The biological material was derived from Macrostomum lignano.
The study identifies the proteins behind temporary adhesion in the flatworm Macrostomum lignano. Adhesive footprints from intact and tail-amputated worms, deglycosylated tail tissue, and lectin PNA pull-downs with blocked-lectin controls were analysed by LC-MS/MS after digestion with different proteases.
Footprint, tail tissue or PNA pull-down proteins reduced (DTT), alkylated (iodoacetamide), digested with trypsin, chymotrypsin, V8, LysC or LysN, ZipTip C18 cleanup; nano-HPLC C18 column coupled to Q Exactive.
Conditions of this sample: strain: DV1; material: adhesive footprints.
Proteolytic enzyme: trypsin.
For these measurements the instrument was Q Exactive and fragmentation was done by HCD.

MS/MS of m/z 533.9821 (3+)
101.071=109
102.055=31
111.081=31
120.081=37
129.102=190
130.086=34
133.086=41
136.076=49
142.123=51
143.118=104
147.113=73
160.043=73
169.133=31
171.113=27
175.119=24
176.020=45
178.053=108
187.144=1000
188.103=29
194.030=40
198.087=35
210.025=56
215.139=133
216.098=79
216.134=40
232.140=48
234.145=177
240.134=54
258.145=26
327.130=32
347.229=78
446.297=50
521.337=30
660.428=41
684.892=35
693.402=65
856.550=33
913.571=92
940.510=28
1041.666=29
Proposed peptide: TINTEKGPVTIVISK (very strong, 99%)
Mods: none
Monoisotopic mass: 1598.9243 Da
Error: +0.1 ppm
Bond coverage: 9 of 14
Neutral mass: 1598.924 Da
Stretches of unproven order: T1-I2, N3-E5, P8-V9, T10-I11
Explained peaks: 187.144 is a2 | 129.102 is y1-H2O | 234.145 is y2 | 215.139 is b2 | 913.571 is y9 | 216.098 is NT internal | 347.229 is y3 | 147.113 is y1 | 693.402 is y13^2 | 240.134 is EK-H2O internal | 446.297 is y4 | 660.428 is y6 | 216.134 is y2-H2O | 684.892 is y13-NH3^2 | 198.087 is NT-H2O internal | 130.086 is y1-NH3 | 856.550 is y8 | 102.055 is imm E | 521.337 is y10^2 | 188.103 is NT-CO internal | 1041.666 is y10 | 940.510 is b9 | 258.145 is EK internal